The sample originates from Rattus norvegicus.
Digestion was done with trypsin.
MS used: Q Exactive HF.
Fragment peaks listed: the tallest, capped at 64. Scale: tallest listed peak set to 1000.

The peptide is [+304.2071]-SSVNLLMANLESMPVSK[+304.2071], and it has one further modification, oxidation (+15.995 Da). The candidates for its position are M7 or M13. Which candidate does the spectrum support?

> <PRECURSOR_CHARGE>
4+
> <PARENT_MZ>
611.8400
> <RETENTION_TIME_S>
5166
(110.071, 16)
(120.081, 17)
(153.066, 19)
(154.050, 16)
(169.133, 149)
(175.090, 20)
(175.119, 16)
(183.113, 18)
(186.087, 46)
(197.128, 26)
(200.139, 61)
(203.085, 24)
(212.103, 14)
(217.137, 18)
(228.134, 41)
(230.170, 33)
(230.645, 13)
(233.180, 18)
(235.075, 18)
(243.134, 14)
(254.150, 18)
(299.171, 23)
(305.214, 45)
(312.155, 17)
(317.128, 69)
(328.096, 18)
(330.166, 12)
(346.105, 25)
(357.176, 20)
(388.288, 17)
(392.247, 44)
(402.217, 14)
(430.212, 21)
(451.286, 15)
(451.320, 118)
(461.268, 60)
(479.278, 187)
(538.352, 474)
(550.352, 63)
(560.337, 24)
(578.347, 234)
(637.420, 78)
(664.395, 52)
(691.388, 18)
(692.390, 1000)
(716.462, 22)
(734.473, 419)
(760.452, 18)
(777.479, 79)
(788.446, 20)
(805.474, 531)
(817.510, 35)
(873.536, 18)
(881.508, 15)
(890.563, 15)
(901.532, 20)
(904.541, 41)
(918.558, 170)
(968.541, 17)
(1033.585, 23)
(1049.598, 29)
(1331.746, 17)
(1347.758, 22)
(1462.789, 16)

The peptide is [+304.2071]-SSVNLLMANLESM[+15.9949]PVSK[+304.2071], with the modification on M13. When tested against y6 at 968.541, b7 at 1049.598 and b10 at 1347.758, the placement at M13 holds and the placement at M7 does not.

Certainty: near certain, 99%
Assigned peaks:
ion	m/z
int(PV-CO)	169.133
int(MA-CO)	175.090
int(AN)	186.087
int(PV)	197.128
int(NL-CO)	200.139
int(MA)	203.085
int(NL)	228.134
int(SM[+15.9949])	235.075
int(LE)	243.134
int(ANL)	299.171
cleaved tag	305.214
int(LES-H2O)	312.155
int(MAN)	317.128
int(LES)	330.166
int(NLE)	357.176
b1	392.247
int(LMAN)	430.212
a2	451.286
y1	451.320
b2-H2O	461.268
b2	479.278
y2	538.352
a3	550.352
b3-H2O	560.337
b3	578.347
y3	637.420
a4	664.395
b4	692.390
y4-H2O	716.462
y4	734.473
a5	777.479
b5-NH3	788.446
b5	805.474
y5-CH4SO	817.510
y5	881.508
a6	890.563
b6-NH3	901.532
y6-CH4SO	904.541
b6	918.558
y6	968.541
y7-CH4SO	1033.585
b7	1049.598
y10-CH4SO	1331.746
b10	1347.758
y11-CH4SO	1462.789